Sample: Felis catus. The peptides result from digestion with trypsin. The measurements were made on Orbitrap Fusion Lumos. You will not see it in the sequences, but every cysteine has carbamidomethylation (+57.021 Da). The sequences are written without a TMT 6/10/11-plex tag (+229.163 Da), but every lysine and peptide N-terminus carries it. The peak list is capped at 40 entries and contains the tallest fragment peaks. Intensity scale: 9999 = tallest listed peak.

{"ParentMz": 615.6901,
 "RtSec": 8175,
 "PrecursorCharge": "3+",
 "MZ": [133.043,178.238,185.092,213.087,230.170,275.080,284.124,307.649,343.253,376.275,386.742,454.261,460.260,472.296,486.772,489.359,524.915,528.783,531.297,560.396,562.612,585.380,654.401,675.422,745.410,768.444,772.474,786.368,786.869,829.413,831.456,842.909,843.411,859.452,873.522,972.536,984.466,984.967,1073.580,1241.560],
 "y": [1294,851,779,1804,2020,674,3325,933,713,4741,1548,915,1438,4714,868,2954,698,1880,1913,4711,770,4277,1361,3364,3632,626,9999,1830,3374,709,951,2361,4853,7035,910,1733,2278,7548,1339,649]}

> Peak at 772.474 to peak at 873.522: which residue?
Gap: 101.048 | Match: threonine (T) | Residue mass: 101.048

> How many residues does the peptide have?
12 amino acid residues.

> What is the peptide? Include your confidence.
LEICNLTPDALK
Estimated confidence: 0.99
Lower-ranked matches: none in contention

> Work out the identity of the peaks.
| m/z | ion |
|---|---|
| 376.275 | y1 |
| 489.359 | y2 |
| 560.396 | y3 |
| 675.422 | y4 |
| 772.474 | y5 |
| 386.742 | y5^2+ |
| 873.522 | y6 |
| 343.253 | b1 |
| 472.296 | b2 |
| 585.380 | b3 |
| 745.410 | b4 |
| 859.452 | b5 |
| 972.536 | b6 |
| 1073.580 | b7 |
| 831.456 | a5 |
| 185.092 | int(PD-28) |
| 213.087 | int(PD) |
| 275.080 | int(CN) |
| 284.124 | int(PDA) |
| 133.043 | imm. C(cam) |
| 230.170 | whole tag |